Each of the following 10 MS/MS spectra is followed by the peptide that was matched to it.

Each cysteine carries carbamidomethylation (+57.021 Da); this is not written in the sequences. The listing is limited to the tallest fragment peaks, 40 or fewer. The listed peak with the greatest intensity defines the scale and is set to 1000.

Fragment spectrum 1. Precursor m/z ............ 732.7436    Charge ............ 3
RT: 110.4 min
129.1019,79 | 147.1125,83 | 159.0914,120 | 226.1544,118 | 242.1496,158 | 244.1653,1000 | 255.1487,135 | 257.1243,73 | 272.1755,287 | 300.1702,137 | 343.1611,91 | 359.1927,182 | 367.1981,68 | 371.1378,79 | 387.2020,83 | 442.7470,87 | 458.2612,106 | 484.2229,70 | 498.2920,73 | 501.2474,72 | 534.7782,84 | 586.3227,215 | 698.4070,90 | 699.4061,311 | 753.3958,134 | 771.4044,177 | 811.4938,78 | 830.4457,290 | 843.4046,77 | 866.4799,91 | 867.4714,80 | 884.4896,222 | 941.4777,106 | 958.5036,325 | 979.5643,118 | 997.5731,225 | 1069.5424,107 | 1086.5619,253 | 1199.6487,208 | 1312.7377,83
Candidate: WLSPSSILLLQQMLQVDPK (confidence 99%)
Annotation:
- 129.1019: y1-H2O+
- 147.1125: y1+
- 159.0914: W immonium
- 226.1544: y2-H2O+
- 242.1496: int. LQ
- 244.1653: y2+
- 257.1243: int. QQ
- 272.1755: a2+
- 300.1702: b2+
- 343.1611: int. QVD
- 359.1927: y3+
- 387.2020: b3+
- 458.2612: y4+
- 498.2920: int. PSSIL
- 501.2474: int. LQQM
- 534.7782: y9-H2O++
- 586.3227: y5+
- 699.4061: y6+
- 753.3958: b7-H2O+
- 771.4044: b7+
- 830.4457: y7+
- 866.4799: b8-H2O+
- 884.4896: b8+
- 941.4777: y8-NH3+
- 958.5036: y8+
- 979.5643: b9-H2O+
- 997.5731: b9+
- 1069.5424: y9-NH3+
- 1086.5619: y9+
- 1199.6487: y10+
- 1312.7377: y11+

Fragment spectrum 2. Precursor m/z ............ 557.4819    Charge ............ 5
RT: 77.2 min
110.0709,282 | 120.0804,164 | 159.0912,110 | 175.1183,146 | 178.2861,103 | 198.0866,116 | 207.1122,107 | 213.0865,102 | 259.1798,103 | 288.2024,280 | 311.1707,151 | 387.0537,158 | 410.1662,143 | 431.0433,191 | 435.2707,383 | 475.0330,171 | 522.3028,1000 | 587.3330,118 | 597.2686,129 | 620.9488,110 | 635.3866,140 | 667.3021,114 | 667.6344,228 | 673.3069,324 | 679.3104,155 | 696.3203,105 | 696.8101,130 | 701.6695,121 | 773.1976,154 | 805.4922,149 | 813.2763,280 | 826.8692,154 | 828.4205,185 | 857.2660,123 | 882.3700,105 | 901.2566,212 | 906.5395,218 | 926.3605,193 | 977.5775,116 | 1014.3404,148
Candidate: QFHFTGWPDHGVPYHATGLLSFIR (confidence 90%)
Annotation:
- 110.0709: H immonium
- 120.0804: F immonium
- 159.0912: W immonium
- 175.1183: y1+
- 213.0865: int. PD
- 288.2024: y2+
- 435.2707: y3+
- 522.3028: y4+
- 635.3866: y5+
- 679.3104: b18+++
- 696.3203: b12-H2O++
- 696.8101: b12-NH3++
- 805.4922: y7+
- 826.8692: b14-NH3++
- 906.5395: y8+
- 977.5775: y9+

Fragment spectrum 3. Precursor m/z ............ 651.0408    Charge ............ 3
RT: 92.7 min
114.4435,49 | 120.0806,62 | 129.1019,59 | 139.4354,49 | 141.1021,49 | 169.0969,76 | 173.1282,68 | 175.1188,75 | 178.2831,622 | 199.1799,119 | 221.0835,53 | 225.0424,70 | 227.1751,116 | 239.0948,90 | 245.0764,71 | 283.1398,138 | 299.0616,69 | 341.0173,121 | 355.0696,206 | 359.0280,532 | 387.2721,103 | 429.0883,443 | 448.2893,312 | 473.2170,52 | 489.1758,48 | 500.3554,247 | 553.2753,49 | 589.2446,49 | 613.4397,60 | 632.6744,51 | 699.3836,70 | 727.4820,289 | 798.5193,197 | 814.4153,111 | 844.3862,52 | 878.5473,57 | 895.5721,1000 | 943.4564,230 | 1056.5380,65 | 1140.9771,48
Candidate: ILVGCGVDELPANILLVR (confidence 99%)
Annotation:
- 141.1021: int. PA-CO
- 169.0969: int. PA
- 175.1188: y1+
- 199.1799: a2+
- 227.1751: b2+
- 245.0764: int. DE
- 283.1398: int. PAN
- 387.2721: y3+
- 448.2893: y8++
- 500.3554: y4+
- 613.4397: y5+
- 699.3836: b7+
- 727.4820: y6+
- 798.5193: y7+
- 814.4153: b8+
- 878.5473: y8-NH3+
- 895.5721: y8+
- 943.4564: b9+
- 1056.5380: b10+

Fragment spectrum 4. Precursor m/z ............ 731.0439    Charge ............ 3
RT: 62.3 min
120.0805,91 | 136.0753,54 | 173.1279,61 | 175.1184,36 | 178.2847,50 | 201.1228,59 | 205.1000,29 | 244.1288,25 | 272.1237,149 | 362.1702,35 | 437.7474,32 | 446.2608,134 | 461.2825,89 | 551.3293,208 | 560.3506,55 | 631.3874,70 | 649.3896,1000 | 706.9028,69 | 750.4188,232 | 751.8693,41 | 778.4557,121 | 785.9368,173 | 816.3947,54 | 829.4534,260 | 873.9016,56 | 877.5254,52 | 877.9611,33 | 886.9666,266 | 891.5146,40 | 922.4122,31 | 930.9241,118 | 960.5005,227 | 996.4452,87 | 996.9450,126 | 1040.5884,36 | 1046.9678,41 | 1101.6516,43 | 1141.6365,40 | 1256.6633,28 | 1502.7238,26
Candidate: GDVFDSASDPVPLPPARPPTR (confidence 99%)
Annotation:
- 120.0805: F immonium
- 175.1184: y1+
- 244.1288: a3+
- 272.1237: b3+
- 362.1702: int. DVF
- 437.7474: y8-NH3++
- 446.2608: y8++
- 551.3293: y10++
- 649.3896: y12++
- 706.9028: y13++
- 750.4188: y14++
- 785.9368: y15++
- 829.4534: y16++
- 877.9611: y17-H2O++
- 886.9666: y17++
- 891.5146: y8+
- 960.5005: y18++
- 1101.6516: y10+

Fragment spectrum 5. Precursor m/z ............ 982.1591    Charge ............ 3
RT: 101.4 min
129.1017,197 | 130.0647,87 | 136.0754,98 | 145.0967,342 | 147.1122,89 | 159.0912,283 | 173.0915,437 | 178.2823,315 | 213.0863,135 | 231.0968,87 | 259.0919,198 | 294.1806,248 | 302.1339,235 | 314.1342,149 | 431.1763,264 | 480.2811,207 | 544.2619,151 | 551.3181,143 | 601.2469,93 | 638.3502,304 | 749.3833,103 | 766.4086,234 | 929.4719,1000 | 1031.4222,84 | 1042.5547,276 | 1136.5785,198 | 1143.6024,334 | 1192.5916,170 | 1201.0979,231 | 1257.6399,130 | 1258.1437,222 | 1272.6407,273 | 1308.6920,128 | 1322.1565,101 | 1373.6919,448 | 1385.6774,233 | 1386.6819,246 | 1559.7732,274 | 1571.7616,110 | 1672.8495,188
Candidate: TAEELENEDLKLWTETIYQSASVFK (confidence 90%)
Annotation:
- 129.1017: y1-H2O+
- 136.0754: Y immonium
- 145.0967: a2+
- 147.1122: y1+
- 159.0912: W immonium
- 173.0915: b2+
- 213.0863: int. TE-H2O
- 231.0968: int. TE
- 259.0919: int. EE
- 294.1806: y2+
- 302.1339: b3+
- 431.1763: b4+
- 480.2811: y4+
- 544.2619: b5+
- 551.3181: y5+
- 638.3502: y6+
- 749.3833: y7-NH3+
- 766.4086: y7+
- 929.4719: y8+
- 1031.4222: b9+
- 1042.5547: y9+
- 1136.5785: y19++
- 1143.6024: y10+
- 1192.5916: y20-NH3++
- 1201.0979: y20++
- 1257.6399: y21++
- 1258.1437: y21++ isotope
- 1272.6407: y11+
- 1322.1565: y22++
- 1373.6919: y12+
- 1385.6774: b12+
- 1386.6819: y23++
- 1559.7732: y13+
- 1571.7616: b13+
- 1672.8495: y14+

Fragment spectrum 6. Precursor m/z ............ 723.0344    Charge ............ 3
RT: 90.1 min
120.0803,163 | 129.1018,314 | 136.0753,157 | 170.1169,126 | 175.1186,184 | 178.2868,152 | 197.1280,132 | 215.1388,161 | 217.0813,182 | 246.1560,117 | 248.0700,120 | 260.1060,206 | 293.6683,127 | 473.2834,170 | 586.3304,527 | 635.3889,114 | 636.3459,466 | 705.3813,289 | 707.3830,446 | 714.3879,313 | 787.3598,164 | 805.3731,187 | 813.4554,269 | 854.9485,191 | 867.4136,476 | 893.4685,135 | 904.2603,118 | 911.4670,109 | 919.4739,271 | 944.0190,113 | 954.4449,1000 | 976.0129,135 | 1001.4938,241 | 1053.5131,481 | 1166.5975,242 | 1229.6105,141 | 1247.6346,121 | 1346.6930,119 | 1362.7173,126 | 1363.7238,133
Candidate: SSEGPLSFPVLVSCAYQVAR (confidence 98%)
Annotation:
- 120.0803: F immonium
- 136.0753: Y immonium
- 175.1186: y1+
- 197.1280: int. PV
- 217.0813: int. SE
- 246.1560: y2+
- 248.0700: int. SC
- 473.2834: y4+
- 636.3459: y5+
- 707.3830: y6+
- 787.3598: b8-H2O+
- 805.3731: b8+
- 867.4136: y7+
- 954.4449: y8+
- 1001.4938: b10+
- 1053.5131: y9+
- 1166.5975: y10+
- 1362.7173: y12+
- 1363.7238: y12+ isotope

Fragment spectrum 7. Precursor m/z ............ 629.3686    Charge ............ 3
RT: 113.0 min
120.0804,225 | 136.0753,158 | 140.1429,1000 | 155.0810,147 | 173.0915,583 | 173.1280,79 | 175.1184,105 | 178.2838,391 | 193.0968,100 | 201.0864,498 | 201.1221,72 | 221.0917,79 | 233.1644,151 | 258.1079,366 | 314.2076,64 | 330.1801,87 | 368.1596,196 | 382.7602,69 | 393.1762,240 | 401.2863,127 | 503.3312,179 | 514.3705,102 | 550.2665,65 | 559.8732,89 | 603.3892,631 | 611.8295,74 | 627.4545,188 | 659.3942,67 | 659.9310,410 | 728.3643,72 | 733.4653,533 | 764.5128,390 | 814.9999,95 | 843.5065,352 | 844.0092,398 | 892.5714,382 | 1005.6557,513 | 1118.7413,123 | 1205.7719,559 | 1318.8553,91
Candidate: AEGYFISILQHLLLIR (confidence 99%)
Annotation:
- 120.0804: F immonium
- 136.0753: Y immonium
- 173.0915: a2+
- 173.1280: int. IS-CO
- 175.1184: y1+
- 193.0968: int. GY-CO
- 201.0864: b2+
- 201.1221: int. IS
- 221.0917: int. GY
- 258.1079: b3+
- 314.2076: int. ISI
- 368.1596: int. GYF
- 382.7602: y6++
- 401.2863: y3+
- 503.3312: y8++
- 514.3705: y4+
- 559.8732: y9++
- 603.3892: y10++
- 627.4545: y5+
- 659.9310: y11++
- 733.4653: y12++
- 764.5128: y6+
- 814.9999: y13++
- 843.5065: y14++
- 844.0092: y14++ isotope
- 892.5714: y7+
- 1005.6557: y8+
- 1118.7413: y9+
- 1205.7719: y10+
- 1318.8553: y11+

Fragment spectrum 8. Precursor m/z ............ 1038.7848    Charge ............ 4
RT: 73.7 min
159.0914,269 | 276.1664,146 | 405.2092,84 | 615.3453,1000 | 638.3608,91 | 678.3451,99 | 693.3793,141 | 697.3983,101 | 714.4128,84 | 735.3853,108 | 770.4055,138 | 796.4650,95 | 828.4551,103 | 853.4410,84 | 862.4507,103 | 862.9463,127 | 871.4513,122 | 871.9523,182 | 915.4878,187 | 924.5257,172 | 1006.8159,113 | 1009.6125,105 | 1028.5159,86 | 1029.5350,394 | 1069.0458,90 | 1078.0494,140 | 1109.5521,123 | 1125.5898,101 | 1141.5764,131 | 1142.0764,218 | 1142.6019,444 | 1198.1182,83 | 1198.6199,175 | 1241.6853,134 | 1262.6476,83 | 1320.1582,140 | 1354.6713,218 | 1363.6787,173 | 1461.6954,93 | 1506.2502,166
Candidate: RSQIHAPAPAPNDLATTPESVQLQDSWVLNSNVPLETR (confidence 90%)
Annotation:
- 159.0914: W immonium
- 276.1664: y2+
- 405.2092: y3+
- 615.3453: y5+
- 678.3451: b13++
- 693.3793: b6+
- 714.4128: y6+
- 770.4055: b15++
- 828.4551: y7+
- 862.4507: b17-H2O++
- 862.9463: b17-NH3++
- 871.4513: b17++
- 871.9523: b17++ isotope
- 915.4878: y8+
- 1029.5350: y9+
- 1069.0458: b21-NH3++
- 1125.5898: y10-NH3+
- 1141.5764: b22++
- 1142.0764: b22++ isotope
- 1198.1182: b23++
- 1198.6199: b23++ isotope
- 1241.6853: y11+
- 1354.6713: b26-NH3++

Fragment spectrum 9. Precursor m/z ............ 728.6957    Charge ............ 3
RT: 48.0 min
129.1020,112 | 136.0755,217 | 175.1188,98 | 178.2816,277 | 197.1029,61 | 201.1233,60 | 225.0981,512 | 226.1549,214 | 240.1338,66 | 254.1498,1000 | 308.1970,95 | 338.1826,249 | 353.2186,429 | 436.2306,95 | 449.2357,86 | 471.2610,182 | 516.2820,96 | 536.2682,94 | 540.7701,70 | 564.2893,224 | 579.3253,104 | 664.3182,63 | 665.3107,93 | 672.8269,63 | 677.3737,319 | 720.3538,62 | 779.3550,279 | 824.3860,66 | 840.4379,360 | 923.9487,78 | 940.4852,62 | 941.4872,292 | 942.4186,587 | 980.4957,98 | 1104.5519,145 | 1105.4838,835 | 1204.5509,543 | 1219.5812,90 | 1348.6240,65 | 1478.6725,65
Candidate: SHLLQKEEDYTYIQNFR (confidence 99%)
Annotation:
- 136.0755: Y immonium
- 175.1188: y1+
- 197.1029: a2+
- 225.0981: b2+
- 338.1826: b3+
- 436.2306: y3+
- 540.7701: b9++
- 564.2893: y4+
- 579.3253: b5+
- 664.3182: b11-NH3++
- 672.8269: b11++
- 677.3737: y5+
- 840.4379: y6+
- 923.9487: y14++
- 941.4872: y7+
- 980.4957: y15++
- 1104.5519: y8+
- 1219.5812: y9+
- 1348.6240: y10+

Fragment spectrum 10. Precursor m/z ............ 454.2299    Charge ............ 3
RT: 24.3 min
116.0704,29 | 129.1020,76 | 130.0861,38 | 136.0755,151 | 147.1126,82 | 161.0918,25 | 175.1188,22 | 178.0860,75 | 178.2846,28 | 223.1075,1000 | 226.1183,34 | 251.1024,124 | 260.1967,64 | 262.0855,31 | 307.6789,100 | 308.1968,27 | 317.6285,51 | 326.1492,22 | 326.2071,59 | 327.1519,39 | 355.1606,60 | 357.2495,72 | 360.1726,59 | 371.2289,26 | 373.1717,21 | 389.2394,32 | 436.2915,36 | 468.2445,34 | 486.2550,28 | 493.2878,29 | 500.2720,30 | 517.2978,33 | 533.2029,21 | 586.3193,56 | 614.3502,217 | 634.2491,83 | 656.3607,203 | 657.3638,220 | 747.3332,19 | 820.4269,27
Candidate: TCKEDLPQELK (confidence 99%)
Annotation:
- 129.1020: y1-H2O+
- 130.0861: y1-NH3+
- 147.1126: y1+
- 260.1967: y2+
- 262.0855: b2+
- 307.6789: y5++
- 317.6285: b5++
- 355.1606: int. PQE
- 371.2289: y3-H2O+
- 373.1717: int. KED
- 389.2394: y3+
- 468.2445: int. LPQE
- 486.2550: y8++
- 500.2720: y4-NH3+
- 517.2978: y4+
- 533.2029: int. CKED
- 614.3502: y5+
- 634.2491: b5+
- 747.3332: b6+

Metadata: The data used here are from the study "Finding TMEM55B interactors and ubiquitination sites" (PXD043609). Species sampled: Homo sapiens. Sample conditions: strain: U2OS; material: cells; genotype: overexpression of TMEM55B-GFP; extract: GFP immunoprecipitation, gel bands. enzyme=trypsin. Tandem mass spectra were obtained on Orbitrap Fusion Lumos by means of HCD fragmentation.